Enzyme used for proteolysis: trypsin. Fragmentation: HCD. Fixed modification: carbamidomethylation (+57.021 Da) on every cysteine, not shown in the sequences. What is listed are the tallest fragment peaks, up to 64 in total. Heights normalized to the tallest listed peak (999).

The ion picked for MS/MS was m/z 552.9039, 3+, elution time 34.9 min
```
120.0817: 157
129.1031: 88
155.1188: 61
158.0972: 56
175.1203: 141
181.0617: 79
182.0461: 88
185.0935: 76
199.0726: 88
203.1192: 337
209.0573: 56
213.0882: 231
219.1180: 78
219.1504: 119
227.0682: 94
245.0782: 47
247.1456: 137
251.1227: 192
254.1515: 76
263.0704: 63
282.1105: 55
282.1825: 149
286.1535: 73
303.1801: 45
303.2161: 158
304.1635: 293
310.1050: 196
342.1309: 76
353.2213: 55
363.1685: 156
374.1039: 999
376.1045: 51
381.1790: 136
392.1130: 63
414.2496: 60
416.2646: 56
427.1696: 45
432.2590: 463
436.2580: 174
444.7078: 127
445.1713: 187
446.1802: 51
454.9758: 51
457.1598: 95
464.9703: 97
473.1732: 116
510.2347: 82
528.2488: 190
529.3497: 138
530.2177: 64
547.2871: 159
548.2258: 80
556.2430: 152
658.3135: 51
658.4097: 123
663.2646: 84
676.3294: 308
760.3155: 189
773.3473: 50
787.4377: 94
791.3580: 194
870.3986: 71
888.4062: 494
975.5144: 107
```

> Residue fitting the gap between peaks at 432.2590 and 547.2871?
Measured gap 115.0281 versus residue mass 115.0269: a match to aspartate (D).

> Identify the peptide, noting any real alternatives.
1. EDM(+15.99)VFMPDEDERK (confidence 99%)

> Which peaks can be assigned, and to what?
y2 = 303.22, y3 = 432.26, y4 = 547.29, y5 = 676.33, y6 = 791.36, y7 = 888.41, y7++ = 444.71, y8++ = 510.23, b2 = 245.08, b3 = 392.11, y1-H2O = 129.10, y3-H2O = 414.25, y5-H2O = 658.31, y6-H2O = 773.35, y7-H2O = 870.40, b2-H2O = 227.07, b3-H2O = 374.10, b4-H2O = 473.17, internal PD-CO = 185.09, internal PD = 213.09, internal VF-CO = 219.15, internal VF = 247.15, internal DM(+15.99) = 263.07, internal ER = 286.15, internal PDE = 342.13, internal PDED = 457.16, imm. F = 120.08